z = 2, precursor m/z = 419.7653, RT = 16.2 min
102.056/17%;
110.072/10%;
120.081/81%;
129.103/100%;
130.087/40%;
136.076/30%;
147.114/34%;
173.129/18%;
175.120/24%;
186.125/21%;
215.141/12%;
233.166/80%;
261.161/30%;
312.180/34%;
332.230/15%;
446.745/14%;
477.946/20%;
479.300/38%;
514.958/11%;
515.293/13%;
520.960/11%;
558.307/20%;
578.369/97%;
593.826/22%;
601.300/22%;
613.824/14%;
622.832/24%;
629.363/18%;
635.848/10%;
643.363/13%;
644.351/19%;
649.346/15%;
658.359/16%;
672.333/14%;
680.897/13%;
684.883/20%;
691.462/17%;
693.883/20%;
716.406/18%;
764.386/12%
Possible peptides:
- FIVFGKK: 0.98
Modifications: none
Calculated monoisotopic mass: 837.5113 Da
Intensity explained: 52%
Bonds covered: 5 of 6
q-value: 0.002
Protein: Methionine biosynthesis MetW (DEACI_0197, A0A8S0WVG6)
Protein's organism: Acididesulfobacillus acetoxydans
Fragment matches:
* 147.114 = y(1)
* 332.230 = y(3)
* 479.300 = y(4)
* 578.369 = y(5)
* 691.462 = y(6)
* 261.161 = b(2)
* 129.103 = y(1)-H2O
* 130.087 = y(1)-NH3
* 233.166 = a(2)
* 186.125 = int(GK)
* 120.081 = immonium F

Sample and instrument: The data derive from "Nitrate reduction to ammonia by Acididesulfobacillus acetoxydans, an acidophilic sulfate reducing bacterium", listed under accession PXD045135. The biological source of the sample is Acididesulfobacillus acetoxydans. Acididesulfobacillus acetoxydans, an acidophilic sulfate reducer, was grown with nitrate or sulfate as electron acceptor to find enzymes of dissimilatory nitrate reduction to ammonium. Comparative proteomics of four biological replicates per condition was performed. Conditions of this sample: strain: DSM 29876; material: cells; medium: anoxic basal medium with glycerol and yeast extract; time: mid-exponential phase; treatment: nitrate as electron acceptor (20 mM nitrate). Proteolytic enzyme: trypsin. Which instrument and fragmentation? Orbitrap Exploris 480 and HCD.